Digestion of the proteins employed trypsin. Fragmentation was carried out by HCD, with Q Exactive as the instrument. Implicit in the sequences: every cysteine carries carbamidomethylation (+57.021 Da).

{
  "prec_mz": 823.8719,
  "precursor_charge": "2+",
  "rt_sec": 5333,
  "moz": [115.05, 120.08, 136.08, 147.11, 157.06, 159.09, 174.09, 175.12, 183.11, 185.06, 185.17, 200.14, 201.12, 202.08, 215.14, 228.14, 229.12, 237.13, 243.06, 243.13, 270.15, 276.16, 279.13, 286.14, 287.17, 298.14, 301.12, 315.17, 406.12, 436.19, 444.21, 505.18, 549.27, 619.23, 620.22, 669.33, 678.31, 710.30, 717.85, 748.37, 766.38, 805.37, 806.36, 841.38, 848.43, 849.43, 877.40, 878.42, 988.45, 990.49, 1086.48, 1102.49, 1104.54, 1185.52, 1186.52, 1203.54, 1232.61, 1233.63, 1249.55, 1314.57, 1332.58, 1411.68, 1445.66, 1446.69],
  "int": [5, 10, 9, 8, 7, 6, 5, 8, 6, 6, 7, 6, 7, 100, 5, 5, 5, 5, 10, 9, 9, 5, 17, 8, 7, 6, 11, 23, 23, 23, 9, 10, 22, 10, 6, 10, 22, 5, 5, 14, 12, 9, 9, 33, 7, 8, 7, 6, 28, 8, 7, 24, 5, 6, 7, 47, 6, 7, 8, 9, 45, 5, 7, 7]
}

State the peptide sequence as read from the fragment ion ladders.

Precursor m/z 823.8719 at 2+ works out to 1645.729 Da neutral mass.

Series: y; read from: C-terminus; start: water plus a proton (19.018):
y1 147.11: +128.09 = K
y2 276.16: +129.05 = E
y3 436.19: +160.03 = C(+57.02)
y4 549.27: +113.08 = L/I
y5 678.31: +129.04 = E
y6 841.38: +163.07 = Y
y7 988.45: +147.07 = F
y8 1102.49: +114.04 = N
y9 1203.54: +101.05 = T
y10 1332.58: +129.04 = E
y11 1445.66: +113.08 = L/I
MH+ - last y ion: 201.08 = a gap, perhaps N + S

b ions: N-terminus first, starting mass one proton (1.007):
b2 202.08: +201.07 = a gap, perhaps N + S
b3 315.17: +113.09 = L/I
b4 444.21: +129.04 = E
b(n) 806.36: +362.15 = a gap (residues unknown)

These steps get as far as {201.07}LETNFYELCEK, leaving the gaps open. Each L may be isoleucine.

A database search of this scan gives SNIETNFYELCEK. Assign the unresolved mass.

Gap 201.07 -> SN (201.075)
Peptide mass: 1645.729 Da (calculated).

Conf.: 99%
Fragment assignments:
- y1, 147.11
- y2, 276.16
- y3, 436.19
- y4, 549.27
- y5, 678.31
- y6, 841.38
- y7, 988.45
- y8, 1102.49
- y9, 1203.54
- y10, 1332.58
- y11, 1445.66
- b2, 202.08
- b3, 315.17
- b4, 444.21
- b7, 806.36
- y9-H2O, 1185.52
- y9-NH3, 1186.52
- y10-H2O, 1314.57
- b2-NH3, 185.06
- b3-NH3, 298.14
- a2, 174.09
- a3, 287.17
- NI-CO internal, 200.14
- IE-CO internal, 215.14
- NI internal, 228.14
- IE internal, 243.13
- F immonium, 120.08
- Y immonium, 136.08